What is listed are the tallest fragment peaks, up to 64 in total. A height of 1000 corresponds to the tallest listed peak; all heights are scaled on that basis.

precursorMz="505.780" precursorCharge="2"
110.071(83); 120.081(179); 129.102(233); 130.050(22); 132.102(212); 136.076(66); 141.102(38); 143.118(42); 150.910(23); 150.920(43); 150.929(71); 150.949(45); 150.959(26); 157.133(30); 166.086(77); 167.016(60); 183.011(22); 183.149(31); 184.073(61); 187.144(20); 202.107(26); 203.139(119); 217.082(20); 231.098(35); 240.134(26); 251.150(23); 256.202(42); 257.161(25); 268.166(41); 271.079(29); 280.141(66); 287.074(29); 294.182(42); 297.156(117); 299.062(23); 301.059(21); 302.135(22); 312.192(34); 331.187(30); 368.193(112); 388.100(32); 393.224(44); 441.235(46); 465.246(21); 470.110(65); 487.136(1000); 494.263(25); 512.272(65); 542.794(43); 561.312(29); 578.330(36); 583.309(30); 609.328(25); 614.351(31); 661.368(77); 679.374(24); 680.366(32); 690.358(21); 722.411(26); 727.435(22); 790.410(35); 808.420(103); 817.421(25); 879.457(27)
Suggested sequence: APAQPLTEAL - 99%
Theoretical neutral mass: 1009.5444 Da
Intensity explained: 28%
Bond coverage: 7 of 9
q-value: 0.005
Protein's organism: Homo sapiens
Observed mass: 1009.545 Da
Peak annotations: 132.102 = y1, 141.102 = a2, 203.139 = y2, 240.134 = b3, 294.182 = internal PLT-H2O, 297.156 = internal PAQ, 302.135 = internal TEA, 312.192 = internal PLT, 368.193 = b4, 441.235 = internal PLTE, 465.246 = b5, 512.272 = internal PLTEA, 578.330 = b6, 661.368 = b7-H2O, 679.374 = b7, 790.410 = b8-H2O, 808.420 = b8, 879.457 = b9

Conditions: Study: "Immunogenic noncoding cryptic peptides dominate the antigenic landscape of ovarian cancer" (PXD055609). Material from Homo sapiens was analysed. Sample conditions: clinical group: metastatic ovarian cancer; extract: HLA class I immunopeptidome. These are peptides measured without any protease digest. How were the spectra acquired? On Orbitrap Eclipse, using HCD.